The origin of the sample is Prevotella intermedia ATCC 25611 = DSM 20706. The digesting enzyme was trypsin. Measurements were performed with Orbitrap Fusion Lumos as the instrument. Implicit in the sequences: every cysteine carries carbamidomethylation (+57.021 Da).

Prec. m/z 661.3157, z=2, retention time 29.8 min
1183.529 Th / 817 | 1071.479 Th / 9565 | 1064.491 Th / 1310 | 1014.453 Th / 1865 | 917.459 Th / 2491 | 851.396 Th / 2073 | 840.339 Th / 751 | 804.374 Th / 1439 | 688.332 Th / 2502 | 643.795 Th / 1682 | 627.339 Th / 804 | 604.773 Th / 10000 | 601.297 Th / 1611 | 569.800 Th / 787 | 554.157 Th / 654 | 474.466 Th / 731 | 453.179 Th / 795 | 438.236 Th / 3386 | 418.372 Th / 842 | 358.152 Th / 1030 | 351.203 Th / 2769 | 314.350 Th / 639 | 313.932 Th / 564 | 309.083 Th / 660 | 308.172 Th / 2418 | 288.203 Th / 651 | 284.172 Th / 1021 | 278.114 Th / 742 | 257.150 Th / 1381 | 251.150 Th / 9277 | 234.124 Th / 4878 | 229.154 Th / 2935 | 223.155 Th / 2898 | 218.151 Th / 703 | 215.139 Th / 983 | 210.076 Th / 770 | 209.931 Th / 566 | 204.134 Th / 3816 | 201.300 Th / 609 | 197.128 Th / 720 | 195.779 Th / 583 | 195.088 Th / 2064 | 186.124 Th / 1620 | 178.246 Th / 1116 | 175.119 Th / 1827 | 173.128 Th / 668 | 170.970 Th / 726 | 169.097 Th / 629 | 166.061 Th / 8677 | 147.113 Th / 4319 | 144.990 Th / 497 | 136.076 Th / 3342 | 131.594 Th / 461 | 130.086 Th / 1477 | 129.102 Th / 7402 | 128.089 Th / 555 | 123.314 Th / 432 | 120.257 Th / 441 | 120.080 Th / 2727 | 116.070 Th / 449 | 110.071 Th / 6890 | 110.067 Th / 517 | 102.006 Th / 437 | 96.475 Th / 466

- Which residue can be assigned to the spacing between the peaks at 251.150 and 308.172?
  They sit 57.022 apart, and that matches glycine (G) (residue mass 57.021).

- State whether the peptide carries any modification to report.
  No modification to report.

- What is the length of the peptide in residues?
  A total of 11 residues.

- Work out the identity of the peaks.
  147.113  y1
204.134  y2
351.203  y3
438.236  y4
601.297  y5
688.332  y6
851.396  y7
1014.453  y8
1071.479  y9
604.773  y10^2
251.150  b2
308.172  b3
129.102  y1-H2O
130.086  y1-NH3
186.124  y2-H2O
223.155  a2
195.088  internal-HG
358.152  internal-HGY
110.071  Imm-H
120.080  Imm-F
136.076  Imm-Y

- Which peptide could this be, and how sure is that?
  1. IHGYYSYSFGK (secure, 99%)